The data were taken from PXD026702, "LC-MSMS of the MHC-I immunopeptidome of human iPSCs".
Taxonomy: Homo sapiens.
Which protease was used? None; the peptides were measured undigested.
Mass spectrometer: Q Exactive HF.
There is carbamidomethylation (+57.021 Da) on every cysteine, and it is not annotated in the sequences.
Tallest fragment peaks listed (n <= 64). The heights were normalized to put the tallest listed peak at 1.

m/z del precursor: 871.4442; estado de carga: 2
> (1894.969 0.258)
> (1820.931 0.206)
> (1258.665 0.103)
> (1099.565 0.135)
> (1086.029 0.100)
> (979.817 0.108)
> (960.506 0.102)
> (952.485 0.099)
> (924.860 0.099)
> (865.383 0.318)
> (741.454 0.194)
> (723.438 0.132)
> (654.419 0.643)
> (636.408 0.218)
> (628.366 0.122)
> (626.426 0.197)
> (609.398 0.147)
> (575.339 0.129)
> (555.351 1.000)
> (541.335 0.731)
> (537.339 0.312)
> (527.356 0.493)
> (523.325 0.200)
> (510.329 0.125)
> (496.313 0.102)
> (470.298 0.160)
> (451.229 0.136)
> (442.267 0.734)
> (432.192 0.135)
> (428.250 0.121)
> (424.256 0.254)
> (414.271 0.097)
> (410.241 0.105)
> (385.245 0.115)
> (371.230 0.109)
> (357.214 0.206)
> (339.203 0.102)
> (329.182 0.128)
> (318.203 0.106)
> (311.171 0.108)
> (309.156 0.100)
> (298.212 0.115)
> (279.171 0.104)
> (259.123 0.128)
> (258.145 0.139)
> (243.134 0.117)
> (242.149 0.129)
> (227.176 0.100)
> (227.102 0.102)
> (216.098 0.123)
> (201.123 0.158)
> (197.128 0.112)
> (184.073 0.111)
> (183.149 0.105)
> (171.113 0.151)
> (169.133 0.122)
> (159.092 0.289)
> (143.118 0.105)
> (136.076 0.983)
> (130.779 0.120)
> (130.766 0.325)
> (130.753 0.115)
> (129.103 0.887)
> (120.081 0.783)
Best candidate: PAAALLCALCCGLLAPA (prob. 85%)
Modifications: only the fixed ones; Formula: C75H128N20O21S3; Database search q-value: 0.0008; Precursor neutral mass: 1740.874 Da; Residues the ladder does not order: P1-A4, C7-C11, G12-L13, A15-A17
Peak identities:
ion	m/z
y3	258.145
b4	311.171
y4	371.230
b5	424.256
b6	537.339
y6	541.335